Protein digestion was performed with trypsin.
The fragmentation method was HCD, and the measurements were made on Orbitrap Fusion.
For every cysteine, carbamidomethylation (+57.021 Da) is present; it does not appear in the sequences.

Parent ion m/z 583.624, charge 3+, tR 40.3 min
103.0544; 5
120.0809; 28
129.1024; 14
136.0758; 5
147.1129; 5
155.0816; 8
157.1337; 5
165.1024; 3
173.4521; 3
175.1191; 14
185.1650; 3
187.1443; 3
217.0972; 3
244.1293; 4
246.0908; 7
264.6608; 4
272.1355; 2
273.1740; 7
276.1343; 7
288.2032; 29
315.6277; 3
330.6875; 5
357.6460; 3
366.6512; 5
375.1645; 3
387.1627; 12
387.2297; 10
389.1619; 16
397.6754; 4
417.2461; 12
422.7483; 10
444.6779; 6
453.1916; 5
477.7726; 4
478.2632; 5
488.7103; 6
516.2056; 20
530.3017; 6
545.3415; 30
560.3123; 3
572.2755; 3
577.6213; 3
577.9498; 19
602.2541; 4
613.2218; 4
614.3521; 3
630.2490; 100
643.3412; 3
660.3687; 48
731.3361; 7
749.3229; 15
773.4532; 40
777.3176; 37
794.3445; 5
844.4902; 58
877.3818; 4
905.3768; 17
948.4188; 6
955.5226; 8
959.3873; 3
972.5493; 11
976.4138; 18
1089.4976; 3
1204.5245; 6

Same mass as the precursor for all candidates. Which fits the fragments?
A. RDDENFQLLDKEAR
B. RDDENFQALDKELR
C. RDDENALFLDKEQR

Candidate B. Series b and y, matched ions: 14 for A, 27 for B and 7 for C.

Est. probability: 0.99
Fragment ions:
175.1191,y1
288.2032,y2
417.2461,y3
545.3415,y4
273.1740,y4^2
660.3687,y5
330.6875,y5^2
773.4532,y6
387.2297,y6^2
844.4902,y7
422.7483,y7^2
972.5493,y8
560.3123,y9^2
272.1355,b2
387.1627,b3
516.2056,b4
630.2490,b5
315.6277,b5^2
777.3176,b6
389.1619,b6^2
905.3768,b7
453.1916,b7^2
976.4138,b8
488.7103,b8^2
1089.4976,b9
1204.5245,b10
731.3361,b12^2
264.6608,y4-NH3^2
643.3412,y5-NH3
955.5226,y8-NH3
477.7726,y8-H2O^2
478.2632,y8-NH3^2
613.2218,b5-NH3
444.6779,b7-NH3^2
959.3873,b8-NH3
602.2541,a5
749.3229,a6
877.3818,a7
948.4188,a8
577.6213,parent-H2O^3
577.9498,parent-NH3^3
244.1293,int. DK
276.1343,int. FQ
120.0809,Imm-F